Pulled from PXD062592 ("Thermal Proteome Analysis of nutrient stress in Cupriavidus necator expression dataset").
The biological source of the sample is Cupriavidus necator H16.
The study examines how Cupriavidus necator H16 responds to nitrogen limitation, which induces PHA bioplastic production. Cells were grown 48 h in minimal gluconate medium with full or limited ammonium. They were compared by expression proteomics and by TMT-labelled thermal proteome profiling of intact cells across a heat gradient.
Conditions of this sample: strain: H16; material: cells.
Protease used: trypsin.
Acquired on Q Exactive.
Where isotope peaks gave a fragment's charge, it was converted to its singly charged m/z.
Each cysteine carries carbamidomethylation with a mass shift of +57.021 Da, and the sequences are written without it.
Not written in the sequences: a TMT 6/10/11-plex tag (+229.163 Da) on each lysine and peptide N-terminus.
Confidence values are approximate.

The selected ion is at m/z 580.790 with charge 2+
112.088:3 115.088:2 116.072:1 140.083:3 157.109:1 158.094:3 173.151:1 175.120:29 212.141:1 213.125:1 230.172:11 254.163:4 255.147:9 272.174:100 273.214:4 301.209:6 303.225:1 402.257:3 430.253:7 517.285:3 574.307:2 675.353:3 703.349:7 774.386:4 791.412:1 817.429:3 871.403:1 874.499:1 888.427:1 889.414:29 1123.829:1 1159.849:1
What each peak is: {"175.120": "y1", "272.174": "y2", "301.209": "b1", "430.253": "b2", "517.285": "b3", "574.307": "b4", "703.349": "b5", "774.386": "b6", "889.414": "b7", "157.109": "y1-H2O", "158.094": "y1-NH3", "254.163": "y2-H2O", "255.147": "y2-NH3", "871.403": "b7-H2O", "273.214": "a1", "402.257": "a2", "675.353": "a5", "112.088": "R-NH3 immonium", "230.172": "cleaved tag"}
Best candidate: AESGQ[Deamidated]ADPR [99%]
Modified residues: deamidation on Q5
Formula: C44[13C]4H78N13[15N]O19
Share of listed intensity explained: 92%
Bonds covered: 8 of 8
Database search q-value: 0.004
From protein: Helix-turn-helix XRE-family like protein (H16_B1672, Q0K0L7)
Protein positions: 45-53
Organism: Cupriavidus necator